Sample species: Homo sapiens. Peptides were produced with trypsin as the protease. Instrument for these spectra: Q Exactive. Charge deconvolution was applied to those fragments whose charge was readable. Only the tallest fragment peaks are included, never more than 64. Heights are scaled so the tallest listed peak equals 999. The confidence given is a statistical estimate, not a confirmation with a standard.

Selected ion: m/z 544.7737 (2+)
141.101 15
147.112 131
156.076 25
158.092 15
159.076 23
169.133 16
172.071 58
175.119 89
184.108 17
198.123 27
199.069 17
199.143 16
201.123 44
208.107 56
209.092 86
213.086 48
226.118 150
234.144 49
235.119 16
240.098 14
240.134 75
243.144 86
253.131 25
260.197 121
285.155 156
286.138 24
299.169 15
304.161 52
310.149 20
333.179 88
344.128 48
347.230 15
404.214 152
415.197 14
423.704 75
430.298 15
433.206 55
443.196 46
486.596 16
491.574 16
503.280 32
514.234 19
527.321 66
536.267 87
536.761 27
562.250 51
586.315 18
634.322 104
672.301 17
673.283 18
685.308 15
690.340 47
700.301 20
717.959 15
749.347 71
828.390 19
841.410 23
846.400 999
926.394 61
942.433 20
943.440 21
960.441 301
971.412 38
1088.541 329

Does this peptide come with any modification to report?
No, none to report.

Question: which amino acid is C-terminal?
K, that is, lysine.

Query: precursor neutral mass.
1087.533 Da, obtained as 2 × (m/z − 1.00728).

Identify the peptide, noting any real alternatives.
KNPDMVAGEK - 99%

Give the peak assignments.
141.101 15 unassigned
147.112 131 y(1)
156.076 25 unassigned
158.092 15 unassigned
159.076 23 unassigned
169.133 16 unassigned
172.071 58 unassigned
175.119 89 unassigned
184.108 17 unassigned
198.123 27 unassigned
199.069 17 unassigned
199.143 16 unassigned
201.123 44 unassigned
208.107 56 unassigned
209.092 86 unassigned
213.086 48 internal PD
226.118 150 b(2)-NH3
234.144 49 unassigned
235.119 16 unassigned
240.098 14 unassigned
240.134 75 unassigned
243.144 86 b(2)
253.131 25 unassigned
260.197 121 unassigned
285.155 156 unassigned
286.138 24 unassigned
299.169 15 unassigned
304.161 52 unassigned
310.149 20 unassigned
333.179 88 y(3)
344.128 48 internal PDM
347.230 15 unassigned
404.214 152 y(4)
415.197 14 unassigned
423.704 75 y(8)++
430.298 15 unassigned
433.206 55 unassigned
443.196 46 internal PDMV
486.596 16 unassigned
491.574 16 unassigned
503.280 32 y(5)
514.234 19 internal PDMVA
527.321 66 unassigned
536.267 87 unassigned
536.761 27 unassigned
562.250 51 unassigned
586.315 18 unassigned
634.322 104 y(6)
672.301 17 unassigned
673.283 18 unassigned
685.308 15 unassigned
690.340 47 unassigned
700.301 20 unassigned
717.959 15 unassigned
749.347 71 y(7)
828.390 19 y(8)-H2O
841.410 23 unassigned
846.400 999 y(8)
926.394 61 unassigned
942.433 20 b(9)
943.440 21 b(9) iso1
960.441 301 y(9)
971.412 38 unassigned
1088.541 329 precursor

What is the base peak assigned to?
The ion y(8) gives the peak at m/z 846.400; it corresponds to the last 8 residues (PDMVAGEK), charge 1+.